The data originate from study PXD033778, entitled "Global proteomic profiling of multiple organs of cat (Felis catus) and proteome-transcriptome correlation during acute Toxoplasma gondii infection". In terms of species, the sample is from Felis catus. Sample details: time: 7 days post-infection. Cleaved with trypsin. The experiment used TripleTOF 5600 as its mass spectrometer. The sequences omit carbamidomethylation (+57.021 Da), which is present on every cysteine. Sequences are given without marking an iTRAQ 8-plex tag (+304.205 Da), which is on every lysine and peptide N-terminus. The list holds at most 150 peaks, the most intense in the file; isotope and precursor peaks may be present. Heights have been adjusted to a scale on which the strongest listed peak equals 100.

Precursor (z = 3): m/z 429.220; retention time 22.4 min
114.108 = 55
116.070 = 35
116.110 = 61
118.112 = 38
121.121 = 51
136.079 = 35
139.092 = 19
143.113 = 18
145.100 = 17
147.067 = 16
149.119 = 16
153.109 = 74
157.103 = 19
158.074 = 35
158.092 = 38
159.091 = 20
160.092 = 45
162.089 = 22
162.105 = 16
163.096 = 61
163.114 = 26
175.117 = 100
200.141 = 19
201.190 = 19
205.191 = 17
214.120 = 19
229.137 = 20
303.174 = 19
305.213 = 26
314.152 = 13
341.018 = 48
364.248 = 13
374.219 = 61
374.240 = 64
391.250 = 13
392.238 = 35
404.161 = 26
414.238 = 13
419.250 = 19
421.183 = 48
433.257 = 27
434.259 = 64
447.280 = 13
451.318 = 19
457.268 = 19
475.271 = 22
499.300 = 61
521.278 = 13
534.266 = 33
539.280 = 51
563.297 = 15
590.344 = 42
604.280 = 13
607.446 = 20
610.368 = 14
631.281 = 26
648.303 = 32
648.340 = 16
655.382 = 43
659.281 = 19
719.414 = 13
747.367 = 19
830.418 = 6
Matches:
* SM[+15.9949]VNLMDR (0.99)
Intensity explained: 33%; Protein match: Calpain-1 catalytic subunit (IARS1, A0ABI7ZY33); Taxon: Felis catus; Order taken from the database: M6-D7
Ions assigned: y1 at 175.117; y3 at 421.183; y4 at 534.266; y5 at 648.303; y6 at 747.367; b1 at 392.238; b2 at 539.280; y1-NH3 at 158.092; y3-NH3 at 404.161; y5-NH3 at 631.281; b2-H2O at 521.278; a1 at 364.248; reporter ion at 114.108; reporter ion at 116.110; reporter ion at 118.112; reporter ion at 121.121